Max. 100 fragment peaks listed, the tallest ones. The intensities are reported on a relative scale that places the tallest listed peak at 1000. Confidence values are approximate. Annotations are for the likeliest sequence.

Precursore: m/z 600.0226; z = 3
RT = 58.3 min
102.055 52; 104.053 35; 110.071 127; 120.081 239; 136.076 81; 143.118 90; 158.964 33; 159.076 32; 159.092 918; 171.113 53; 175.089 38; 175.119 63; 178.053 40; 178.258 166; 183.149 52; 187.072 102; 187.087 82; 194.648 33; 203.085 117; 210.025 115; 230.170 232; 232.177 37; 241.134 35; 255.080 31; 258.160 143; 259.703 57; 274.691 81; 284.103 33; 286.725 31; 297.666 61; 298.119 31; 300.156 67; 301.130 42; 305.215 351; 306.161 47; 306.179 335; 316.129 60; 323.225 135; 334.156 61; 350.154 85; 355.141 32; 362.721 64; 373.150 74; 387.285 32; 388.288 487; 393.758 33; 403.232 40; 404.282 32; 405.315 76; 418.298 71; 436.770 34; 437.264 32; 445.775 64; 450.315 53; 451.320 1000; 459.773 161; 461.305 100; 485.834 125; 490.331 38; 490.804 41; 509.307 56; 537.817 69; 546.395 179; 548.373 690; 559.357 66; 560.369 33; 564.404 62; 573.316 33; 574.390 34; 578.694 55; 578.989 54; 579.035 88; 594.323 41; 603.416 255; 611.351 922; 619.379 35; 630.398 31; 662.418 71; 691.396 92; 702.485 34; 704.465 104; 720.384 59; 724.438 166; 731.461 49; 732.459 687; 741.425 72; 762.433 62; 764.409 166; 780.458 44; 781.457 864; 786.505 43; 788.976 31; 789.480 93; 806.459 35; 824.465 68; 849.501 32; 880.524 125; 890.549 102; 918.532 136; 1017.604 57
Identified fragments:
451.320 y1
611.351 y2
306.179 y2^2
724.438 y3
362.721 y3^2
781.457 y4
880.524 y5
546.395 b2
603.416 b3
732.459 b4
918.532 b5
459.773 b5^2
1017.604 b6
509.307 b6^2
537.817 b7^2
594.323 y2-17
297.666 y2-17^2
405.315 a1
704.465 a4
143.118 int(LG-28)
159.076 int(GE-28)
171.113 int(LG)
187.072 int(GE)
298.119 int(EW-18)
300.156 int(LGE)
316.129 int(EW)
355.141 int(GEW-18)
373.150 int(GEW)
102.055 imm. E
159.092 imm. W
305.215 cleaved tag
Best hit: K[+304.2071]LGEWVGLC[+57.0215]K[+304.2071]
Confidence: high, 95%
Modifications: a TMTpro tag on K1, carbamidomethylation on C9 and a TMTpro tag on K10
Protein match: Small ribosomal subunit protein eS12 (Rps12, P63323)
Protein positions: 84-93
Neutral mass: 1797.046 Da
Order taken from the database: K1-L2

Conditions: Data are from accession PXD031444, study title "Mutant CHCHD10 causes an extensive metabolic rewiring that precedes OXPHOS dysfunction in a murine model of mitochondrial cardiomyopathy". The sample analysed here came from Mus musculus. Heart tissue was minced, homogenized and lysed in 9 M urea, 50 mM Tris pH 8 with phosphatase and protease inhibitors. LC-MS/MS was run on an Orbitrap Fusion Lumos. Experimental condition: material: heart. The proteins were cleaved with trypsin. Instrument and fragmentation method: Orbitrap Fusion Lumos, HCD.